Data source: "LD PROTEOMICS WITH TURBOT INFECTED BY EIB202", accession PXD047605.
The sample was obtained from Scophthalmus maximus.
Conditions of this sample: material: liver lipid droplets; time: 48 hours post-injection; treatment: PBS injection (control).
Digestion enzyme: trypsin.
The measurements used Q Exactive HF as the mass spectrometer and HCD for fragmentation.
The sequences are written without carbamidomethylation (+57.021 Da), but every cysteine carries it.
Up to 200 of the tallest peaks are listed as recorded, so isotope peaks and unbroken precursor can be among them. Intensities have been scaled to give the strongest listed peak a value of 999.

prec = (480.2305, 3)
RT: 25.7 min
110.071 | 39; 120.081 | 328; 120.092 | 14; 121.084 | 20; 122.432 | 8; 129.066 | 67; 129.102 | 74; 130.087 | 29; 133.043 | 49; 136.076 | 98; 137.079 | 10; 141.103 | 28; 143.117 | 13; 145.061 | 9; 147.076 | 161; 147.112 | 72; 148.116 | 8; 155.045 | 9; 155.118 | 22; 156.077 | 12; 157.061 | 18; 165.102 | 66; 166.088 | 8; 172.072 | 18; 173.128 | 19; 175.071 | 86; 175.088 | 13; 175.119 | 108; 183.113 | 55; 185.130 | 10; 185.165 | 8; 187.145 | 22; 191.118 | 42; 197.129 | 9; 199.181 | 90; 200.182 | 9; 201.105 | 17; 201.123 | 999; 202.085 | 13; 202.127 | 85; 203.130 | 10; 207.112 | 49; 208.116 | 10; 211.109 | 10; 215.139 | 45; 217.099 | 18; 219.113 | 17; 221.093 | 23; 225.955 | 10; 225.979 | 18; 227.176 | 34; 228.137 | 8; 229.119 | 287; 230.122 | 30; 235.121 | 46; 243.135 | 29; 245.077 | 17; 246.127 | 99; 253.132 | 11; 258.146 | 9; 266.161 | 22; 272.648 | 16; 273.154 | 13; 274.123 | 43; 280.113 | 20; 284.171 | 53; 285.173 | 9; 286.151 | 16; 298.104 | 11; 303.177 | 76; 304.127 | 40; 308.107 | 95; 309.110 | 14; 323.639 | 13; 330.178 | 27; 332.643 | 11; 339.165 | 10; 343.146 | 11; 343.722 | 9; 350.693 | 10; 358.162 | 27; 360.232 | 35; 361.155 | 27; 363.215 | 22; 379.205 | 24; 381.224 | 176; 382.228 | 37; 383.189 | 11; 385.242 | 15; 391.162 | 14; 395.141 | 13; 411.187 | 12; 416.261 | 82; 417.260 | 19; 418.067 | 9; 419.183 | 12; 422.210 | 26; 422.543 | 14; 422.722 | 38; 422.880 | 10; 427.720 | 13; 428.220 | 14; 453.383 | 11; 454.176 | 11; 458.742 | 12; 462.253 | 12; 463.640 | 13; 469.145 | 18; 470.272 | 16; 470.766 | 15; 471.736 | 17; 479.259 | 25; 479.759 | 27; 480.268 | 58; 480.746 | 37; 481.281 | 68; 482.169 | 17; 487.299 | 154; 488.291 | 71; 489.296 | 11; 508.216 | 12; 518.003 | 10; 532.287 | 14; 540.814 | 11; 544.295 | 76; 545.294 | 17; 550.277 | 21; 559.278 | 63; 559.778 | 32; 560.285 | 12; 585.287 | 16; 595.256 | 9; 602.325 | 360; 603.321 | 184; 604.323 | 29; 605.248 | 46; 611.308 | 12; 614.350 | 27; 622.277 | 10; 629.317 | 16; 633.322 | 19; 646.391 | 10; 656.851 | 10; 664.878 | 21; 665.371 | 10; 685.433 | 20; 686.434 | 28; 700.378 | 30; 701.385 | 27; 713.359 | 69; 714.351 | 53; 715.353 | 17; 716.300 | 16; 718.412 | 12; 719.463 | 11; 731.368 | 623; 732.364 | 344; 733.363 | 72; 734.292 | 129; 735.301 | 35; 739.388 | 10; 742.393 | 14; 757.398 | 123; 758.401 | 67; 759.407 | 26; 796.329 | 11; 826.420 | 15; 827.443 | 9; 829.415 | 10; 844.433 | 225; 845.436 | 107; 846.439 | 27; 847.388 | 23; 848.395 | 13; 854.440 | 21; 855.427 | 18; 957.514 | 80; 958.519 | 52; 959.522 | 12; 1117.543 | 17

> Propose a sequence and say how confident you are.
SSFCLSGGVYPHK
Confidence: 0.99
Runners-up: none found

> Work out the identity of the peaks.
* 147.11 = y(1)+
* 284.17 = y(2)+
* 381.22 = y(3)+
* 191.12 = y(3)++
* 544.30 = y(4)+
* 272.65 = y(4)++
* 700.38 = y(6)+
* 350.69 = y(6)++
* 757.40 = y(7)+
* 379.21 = y(7)++
* 844.43 = y(8)+
* 422.72 = y(8)++
* 957.51 = y(9)+
* 1117.54 = y(10)+
* 559.28 = y(10)++
* 422.21 = y(11)+++
* 175.07 = b(2)+
* 482.17 = b(4)+
* 595.26 = b(5)+
* 796.33 = b(8)+
* 129.10 = y(1)-H2O+
* 130.09 = y(1)-NH3+
* 266.16 = y(2)-H2O+
* 363.22 = y(3)-H2O+
* 826.42 = y(8)-H2O+
* 550.28 = y(10)-H2O++
* 157.06 = b(2)-H2O+
* 304.13 = b(3)-H2O+
* 147.08 = a(2)+
* 454.18 = a(4)+
* 258.15 = int LSG
* 343.15 = int CLS-H2O
* 361.16 = int CLS
* 395.14 = int SFC
* 110.07 = immonium H
* 120.08 = immonium F
* 133.04 = immonium C(cam)
* 136.08 = immonium Y
* 121.08 = immonium F iso1
* 137.08 = immonium Y iso1
* 148.12 = y(1)+ iso1
* 285.17 = y(2)+ iso1
* 382.23 = y(3)+ iso1
* 422.54 = y(11)+++ iso1
* 422.88 = y(11)+++ iso2
* 545.29 = y(4)+ iso1
* 559.78 = y(10)++ iso1
* 560.29 = y(10)++ iso2
* 701.39 = y(6)+ iso1
* 758.40 = y(7)+ iso1
* 759.41 = y(7)+ iso2
* 845.44 = y(8)+ iso1
* 846.44 = y(8)+ iso2
* 958.52 = y(9)+ iso1
* 959.52 = y(9)+ iso2
Probable second peptide in the scan: DLEDALQR (2+, m/z 480.24): y(1)+ 175.12, b(2)+ 229.12, y(2)+ 303.18, b(3)+ 358.16, y(3)+ 416.26, y(4)+ 487.30, y(5)+ 602.33, y(6)+ 731.37